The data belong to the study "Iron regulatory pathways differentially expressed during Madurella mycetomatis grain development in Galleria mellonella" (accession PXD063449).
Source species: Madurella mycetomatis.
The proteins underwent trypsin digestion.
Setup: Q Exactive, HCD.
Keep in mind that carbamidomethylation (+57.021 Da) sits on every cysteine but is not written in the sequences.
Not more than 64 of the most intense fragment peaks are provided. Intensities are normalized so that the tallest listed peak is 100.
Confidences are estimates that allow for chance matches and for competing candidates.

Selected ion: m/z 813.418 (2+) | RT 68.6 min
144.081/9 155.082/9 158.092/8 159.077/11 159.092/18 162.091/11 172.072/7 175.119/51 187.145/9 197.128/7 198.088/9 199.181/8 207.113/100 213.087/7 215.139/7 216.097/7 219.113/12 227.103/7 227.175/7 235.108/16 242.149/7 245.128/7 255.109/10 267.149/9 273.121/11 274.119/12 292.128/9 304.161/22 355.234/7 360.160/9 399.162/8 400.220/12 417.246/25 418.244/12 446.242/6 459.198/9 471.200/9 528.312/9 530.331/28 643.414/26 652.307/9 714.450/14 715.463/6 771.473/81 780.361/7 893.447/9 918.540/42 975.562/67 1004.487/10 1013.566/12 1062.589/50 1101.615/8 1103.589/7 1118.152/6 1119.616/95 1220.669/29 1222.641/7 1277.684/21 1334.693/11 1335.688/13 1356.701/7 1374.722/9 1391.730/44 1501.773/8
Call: SFGGGTGSGFGALLLER (firm)
Modified residues: none
Calculated monoisotopic mass: 1624.8209 Da
Peak assignments: 158.092 y1-NH3 | 159.077 internal GT | 172.072 internal GGG | 175.119 y1 | 198.088 internal GGT-H2O | 199.181 internal LL-CO | 207.113 a2 | 216.097 internal GGT | 227.175 internal LL | 235.108 b2 | 242.149 internal GAL | 273.121 internal GGGT | 274.119 b3-H2O | 292.128 b3 | 304.161 y2 | 355.234 internal GALL | 400.220 y3-NH3 | 417.246 y3 | 530.331 y4 | 643.414 y5 | 714.450 y6 | 771.473 y7 | 918.540 y8 | 975.562 y9 | 1062.589 y10 | 1101.615 y11-H2O | 1119.616 y11 | 1220.669 y12 | 1277.684 y13 | 1391.730 y15